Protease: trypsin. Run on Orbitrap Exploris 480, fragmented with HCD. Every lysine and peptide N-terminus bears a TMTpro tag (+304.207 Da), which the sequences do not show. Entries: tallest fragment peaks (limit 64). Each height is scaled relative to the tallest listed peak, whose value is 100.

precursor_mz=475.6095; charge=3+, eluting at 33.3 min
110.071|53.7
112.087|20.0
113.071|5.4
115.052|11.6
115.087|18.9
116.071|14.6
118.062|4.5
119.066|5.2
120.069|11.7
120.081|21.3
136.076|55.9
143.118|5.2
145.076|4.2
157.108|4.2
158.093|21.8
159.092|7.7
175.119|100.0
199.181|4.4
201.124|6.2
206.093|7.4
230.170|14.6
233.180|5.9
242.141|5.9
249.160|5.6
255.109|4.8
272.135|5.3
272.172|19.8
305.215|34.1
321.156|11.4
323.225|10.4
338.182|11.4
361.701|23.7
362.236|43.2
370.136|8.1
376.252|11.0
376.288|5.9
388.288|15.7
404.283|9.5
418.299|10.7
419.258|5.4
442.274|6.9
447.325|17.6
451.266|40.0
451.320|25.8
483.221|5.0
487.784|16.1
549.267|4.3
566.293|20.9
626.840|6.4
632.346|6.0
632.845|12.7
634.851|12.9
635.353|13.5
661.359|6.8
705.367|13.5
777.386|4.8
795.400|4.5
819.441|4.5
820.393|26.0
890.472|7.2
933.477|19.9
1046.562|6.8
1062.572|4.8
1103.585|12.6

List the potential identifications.
GLIDRDLYR
ID confidence: confident, 99%
Runners-up: -

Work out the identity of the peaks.
112.087	immonium R-NH3
136.076	immonium Y
157.108	y1-H2O
158.093	y1-NH3
175.119	y1
272.135	internal-DR
305.215	whole tag
321.156	y2-NH3
338.182	y2
361.701	y5++
362.236	b1
447.325	a2
451.266	y3
487.784	b6++
549.267	y4-NH3
566.293	y4
705.367	y5-NH3
820.393	y6-NH3
933.477	y7-NH3
1046.562	y8-NH3

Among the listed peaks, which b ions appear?
b1 and b6.

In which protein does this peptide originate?
Desmoplakin (DSP, P15924), residues 2152 to 2160.